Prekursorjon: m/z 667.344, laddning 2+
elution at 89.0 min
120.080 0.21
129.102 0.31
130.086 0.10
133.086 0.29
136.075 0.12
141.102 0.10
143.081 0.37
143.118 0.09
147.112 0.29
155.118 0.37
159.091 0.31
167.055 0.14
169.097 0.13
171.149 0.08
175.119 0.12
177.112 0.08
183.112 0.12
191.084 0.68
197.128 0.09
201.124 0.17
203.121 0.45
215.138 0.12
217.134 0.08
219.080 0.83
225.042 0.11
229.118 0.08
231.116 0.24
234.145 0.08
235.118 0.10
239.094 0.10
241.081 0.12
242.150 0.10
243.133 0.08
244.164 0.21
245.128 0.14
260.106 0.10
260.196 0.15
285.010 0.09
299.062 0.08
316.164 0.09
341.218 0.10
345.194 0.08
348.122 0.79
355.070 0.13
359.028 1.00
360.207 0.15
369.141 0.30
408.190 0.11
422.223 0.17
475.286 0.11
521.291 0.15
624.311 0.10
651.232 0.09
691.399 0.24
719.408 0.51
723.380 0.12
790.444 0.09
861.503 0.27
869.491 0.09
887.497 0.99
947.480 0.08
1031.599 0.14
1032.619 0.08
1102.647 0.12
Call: SMEVPAPFAGTVK
Reliability: 99%
Mods: none
Theoretical neutral mass: 1332.6748 Da
Bonds covered: 7 of 12
Observed mass: 1332.673 Da
Termini: one end was not made by the enzyme
Peaks accounted for:
- 147.11: y1
- 475.29: y5
- 719.41: y7
- 360.21: y7²⁺
- 790.44: y8
- 887.50: y9
- 219.08: b2
- 348.12: b3
- 129.10: y1-H2O
- 130.09: y1-NH3
- 869.49: y9-H2O
- 191.08: a2
- 316.16: internal APF
- 120.08: imm F

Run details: Digestion enzyme: trypsin. Spectra were recorded on Q Exactive using HCD fragmentation.